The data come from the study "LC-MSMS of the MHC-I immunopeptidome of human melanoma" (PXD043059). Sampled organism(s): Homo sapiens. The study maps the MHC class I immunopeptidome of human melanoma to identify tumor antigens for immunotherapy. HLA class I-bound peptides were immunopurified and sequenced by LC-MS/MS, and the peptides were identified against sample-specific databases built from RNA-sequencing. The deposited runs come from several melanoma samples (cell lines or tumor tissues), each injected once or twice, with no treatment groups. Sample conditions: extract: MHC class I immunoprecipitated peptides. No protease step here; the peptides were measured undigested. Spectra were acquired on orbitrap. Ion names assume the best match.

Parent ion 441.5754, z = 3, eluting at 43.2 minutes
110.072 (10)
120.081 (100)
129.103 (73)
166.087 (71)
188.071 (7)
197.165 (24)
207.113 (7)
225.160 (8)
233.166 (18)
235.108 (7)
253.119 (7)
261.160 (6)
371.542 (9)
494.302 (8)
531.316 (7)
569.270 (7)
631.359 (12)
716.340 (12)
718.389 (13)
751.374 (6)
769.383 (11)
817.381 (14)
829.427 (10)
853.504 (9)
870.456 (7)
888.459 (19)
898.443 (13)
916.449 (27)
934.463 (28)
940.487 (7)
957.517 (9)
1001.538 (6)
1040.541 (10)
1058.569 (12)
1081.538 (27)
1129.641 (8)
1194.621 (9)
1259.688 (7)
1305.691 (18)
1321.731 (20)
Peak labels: 166.087 y(1) +F | 494.302 y(4) +KTV | 631.359 y(5) +H | 718.389 y(6) +S | 934.463 y(8) +SE | 1081.538 y(9) +F | 1194.621 y(10) +I | 829.427 b(7) | 957.517 b(8) +K | 1058.569 b(9) +T | 916.449 y(8)-H2O | 225.160 b(2)-NH3 | 940.487 b(8)-NH3 | 1040.541 b(9)-H2O | 207.113 internal FS-CO | 233.166 internal IF-CO | 235.108 internal FS | 261.160 internal IF | 110.072 immonium H | 120.081 immonium F
Candidate sequences:
1. KIFSESHKTVF [0.99]
Modified residues: none | Molecular formula: C62H95N15O17 | Monoisotopic mass: 1321.7030 Da | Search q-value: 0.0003 | Source protein: Integrator complex subunit 13 (INTS13, Q9NVM9) | Location: 2-12 | Protein's organism: Homo sapiens | Observed mass: 1321.704 Da